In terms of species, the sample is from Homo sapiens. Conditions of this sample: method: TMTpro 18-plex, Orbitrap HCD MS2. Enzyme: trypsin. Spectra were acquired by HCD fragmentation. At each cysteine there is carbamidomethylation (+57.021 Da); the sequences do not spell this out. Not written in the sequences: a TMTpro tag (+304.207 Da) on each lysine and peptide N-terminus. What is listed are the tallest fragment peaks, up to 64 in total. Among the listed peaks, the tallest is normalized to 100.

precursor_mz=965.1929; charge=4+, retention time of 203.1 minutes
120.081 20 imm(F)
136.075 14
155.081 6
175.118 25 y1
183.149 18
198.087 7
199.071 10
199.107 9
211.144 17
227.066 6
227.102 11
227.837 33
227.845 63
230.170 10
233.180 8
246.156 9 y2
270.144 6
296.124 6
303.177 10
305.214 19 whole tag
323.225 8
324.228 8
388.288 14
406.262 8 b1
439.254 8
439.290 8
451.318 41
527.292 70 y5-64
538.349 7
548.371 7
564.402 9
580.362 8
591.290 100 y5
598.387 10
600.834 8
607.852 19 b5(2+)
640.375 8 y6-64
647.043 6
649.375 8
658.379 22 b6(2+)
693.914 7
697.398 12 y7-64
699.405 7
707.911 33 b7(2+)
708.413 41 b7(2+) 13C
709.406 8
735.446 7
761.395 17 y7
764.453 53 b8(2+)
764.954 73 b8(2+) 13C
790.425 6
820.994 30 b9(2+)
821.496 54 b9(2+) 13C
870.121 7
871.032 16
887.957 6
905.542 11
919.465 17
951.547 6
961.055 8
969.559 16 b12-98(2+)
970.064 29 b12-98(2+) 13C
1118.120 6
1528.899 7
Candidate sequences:
1. TFNKDTVIIVS[Phospho]EPS[Phospho]EDEES[Phospho]QGLPTM[Oxidation]AR, probable
Chemical formula: C143[13C]14H258N35[15N]4O64P3S; Calculated monoisotopic mass: 3856.7417 Da; Error: +0.2 ppm; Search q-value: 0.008; From protein: SWI/SNF-related matrix-associated actin-dependent regulator of chromatin subfamily A containing DEAD/H box 1 (SMARCAD1, Q9H4L7); Neutral mass: 3856.742 Da; Residues whose order the peaks leave open: F2-D5, V10-Q20, G21-L22, P23-M25